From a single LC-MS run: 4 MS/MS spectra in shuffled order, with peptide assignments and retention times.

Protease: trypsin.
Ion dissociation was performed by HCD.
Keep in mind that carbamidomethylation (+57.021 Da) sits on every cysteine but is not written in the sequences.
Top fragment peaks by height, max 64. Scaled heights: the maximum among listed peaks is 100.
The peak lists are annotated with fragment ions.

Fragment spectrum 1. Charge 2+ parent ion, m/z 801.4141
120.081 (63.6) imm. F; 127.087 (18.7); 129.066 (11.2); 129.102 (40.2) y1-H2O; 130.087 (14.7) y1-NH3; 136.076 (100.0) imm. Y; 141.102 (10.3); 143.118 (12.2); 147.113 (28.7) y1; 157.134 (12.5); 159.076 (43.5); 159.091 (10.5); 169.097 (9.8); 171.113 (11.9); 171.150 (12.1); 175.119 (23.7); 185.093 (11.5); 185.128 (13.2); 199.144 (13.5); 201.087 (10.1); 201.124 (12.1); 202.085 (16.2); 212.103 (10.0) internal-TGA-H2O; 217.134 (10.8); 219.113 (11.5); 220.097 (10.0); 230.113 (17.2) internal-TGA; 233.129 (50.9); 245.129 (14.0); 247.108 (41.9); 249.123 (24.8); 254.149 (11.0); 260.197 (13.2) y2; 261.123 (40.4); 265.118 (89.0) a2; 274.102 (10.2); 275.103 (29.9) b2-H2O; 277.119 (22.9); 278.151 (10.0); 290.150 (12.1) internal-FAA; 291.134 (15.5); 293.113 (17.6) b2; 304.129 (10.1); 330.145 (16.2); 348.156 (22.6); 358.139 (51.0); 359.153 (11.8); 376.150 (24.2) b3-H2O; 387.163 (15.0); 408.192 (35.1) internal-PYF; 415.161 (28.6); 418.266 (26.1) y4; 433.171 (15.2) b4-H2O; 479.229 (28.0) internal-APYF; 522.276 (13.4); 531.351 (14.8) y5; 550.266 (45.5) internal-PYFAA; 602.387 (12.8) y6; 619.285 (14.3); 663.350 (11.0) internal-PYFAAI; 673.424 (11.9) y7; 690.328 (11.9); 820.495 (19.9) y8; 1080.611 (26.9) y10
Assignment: EYTGAPYFAAISALK (confidence 99%)
Retention time: 60.7 min

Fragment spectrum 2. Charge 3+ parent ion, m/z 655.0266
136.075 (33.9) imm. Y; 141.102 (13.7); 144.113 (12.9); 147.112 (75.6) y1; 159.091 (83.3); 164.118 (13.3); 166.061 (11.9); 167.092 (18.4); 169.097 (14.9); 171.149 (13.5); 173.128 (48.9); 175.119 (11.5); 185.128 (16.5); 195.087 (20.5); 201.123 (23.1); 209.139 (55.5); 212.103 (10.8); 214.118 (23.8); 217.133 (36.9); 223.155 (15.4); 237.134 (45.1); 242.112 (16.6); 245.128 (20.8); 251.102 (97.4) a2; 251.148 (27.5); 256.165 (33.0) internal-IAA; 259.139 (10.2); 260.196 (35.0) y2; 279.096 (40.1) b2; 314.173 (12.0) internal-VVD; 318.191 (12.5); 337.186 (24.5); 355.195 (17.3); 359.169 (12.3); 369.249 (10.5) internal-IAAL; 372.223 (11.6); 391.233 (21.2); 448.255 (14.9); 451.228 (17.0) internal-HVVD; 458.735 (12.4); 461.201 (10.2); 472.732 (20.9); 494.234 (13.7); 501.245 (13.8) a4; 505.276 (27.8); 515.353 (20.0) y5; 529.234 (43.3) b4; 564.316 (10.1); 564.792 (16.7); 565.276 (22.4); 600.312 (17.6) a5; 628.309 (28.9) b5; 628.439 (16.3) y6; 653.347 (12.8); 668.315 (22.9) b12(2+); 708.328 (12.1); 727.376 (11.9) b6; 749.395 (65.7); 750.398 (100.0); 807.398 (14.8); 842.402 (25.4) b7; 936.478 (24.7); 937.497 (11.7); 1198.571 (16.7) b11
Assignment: DYIHVVDLADGHIAALLK (confidence 99%)
Retention time: 64.2 min

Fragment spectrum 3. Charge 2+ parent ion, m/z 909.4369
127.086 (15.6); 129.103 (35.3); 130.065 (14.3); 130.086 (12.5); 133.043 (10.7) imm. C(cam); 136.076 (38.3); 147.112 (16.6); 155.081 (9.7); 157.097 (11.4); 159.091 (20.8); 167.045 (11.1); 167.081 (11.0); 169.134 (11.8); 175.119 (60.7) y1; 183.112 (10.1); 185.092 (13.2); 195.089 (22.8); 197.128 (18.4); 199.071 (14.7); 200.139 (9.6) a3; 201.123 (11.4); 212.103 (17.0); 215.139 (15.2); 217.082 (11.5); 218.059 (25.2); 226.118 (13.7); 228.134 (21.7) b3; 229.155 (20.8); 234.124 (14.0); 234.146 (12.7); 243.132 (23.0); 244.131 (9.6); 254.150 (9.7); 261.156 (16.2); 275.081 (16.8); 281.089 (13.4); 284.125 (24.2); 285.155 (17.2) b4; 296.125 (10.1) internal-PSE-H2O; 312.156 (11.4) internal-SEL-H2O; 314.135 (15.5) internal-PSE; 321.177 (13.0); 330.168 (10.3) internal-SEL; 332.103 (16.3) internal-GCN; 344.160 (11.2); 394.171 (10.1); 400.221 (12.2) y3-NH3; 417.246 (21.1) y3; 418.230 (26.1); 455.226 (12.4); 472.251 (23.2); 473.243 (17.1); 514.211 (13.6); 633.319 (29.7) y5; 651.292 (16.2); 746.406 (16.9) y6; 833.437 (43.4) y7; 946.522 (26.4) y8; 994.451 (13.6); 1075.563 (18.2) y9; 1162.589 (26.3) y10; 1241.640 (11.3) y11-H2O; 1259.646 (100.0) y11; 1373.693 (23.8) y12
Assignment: GGIGCNPSELSISELER (confidence 99%)
Retention time: 47.9 min

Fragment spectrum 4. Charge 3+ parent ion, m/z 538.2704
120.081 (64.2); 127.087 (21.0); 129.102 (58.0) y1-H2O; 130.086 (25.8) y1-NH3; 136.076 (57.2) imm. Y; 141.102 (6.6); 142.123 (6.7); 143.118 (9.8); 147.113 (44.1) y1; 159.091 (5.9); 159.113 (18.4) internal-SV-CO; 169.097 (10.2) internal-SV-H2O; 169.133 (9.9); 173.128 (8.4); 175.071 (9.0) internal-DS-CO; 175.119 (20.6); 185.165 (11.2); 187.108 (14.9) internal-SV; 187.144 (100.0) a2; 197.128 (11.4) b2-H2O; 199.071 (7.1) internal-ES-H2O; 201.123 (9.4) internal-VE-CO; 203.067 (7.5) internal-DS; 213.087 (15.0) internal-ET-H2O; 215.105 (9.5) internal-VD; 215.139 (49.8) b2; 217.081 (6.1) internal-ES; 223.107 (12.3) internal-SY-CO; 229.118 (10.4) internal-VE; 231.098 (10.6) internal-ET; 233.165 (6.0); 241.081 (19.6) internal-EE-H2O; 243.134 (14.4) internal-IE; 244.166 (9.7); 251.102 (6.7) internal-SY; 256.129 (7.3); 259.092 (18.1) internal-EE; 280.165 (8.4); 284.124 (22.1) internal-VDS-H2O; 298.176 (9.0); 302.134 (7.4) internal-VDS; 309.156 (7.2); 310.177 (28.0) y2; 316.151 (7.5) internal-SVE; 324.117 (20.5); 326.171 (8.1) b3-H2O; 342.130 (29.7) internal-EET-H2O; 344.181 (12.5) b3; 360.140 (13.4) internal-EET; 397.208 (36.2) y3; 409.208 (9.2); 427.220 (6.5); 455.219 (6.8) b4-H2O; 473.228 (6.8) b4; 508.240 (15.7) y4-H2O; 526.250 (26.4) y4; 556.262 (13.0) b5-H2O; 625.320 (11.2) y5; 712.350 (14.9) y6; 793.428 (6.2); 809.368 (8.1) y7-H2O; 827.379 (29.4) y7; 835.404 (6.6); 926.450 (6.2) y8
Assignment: TIEETLVDSVESYK (confidence 99%)
Retention time: 60.1 min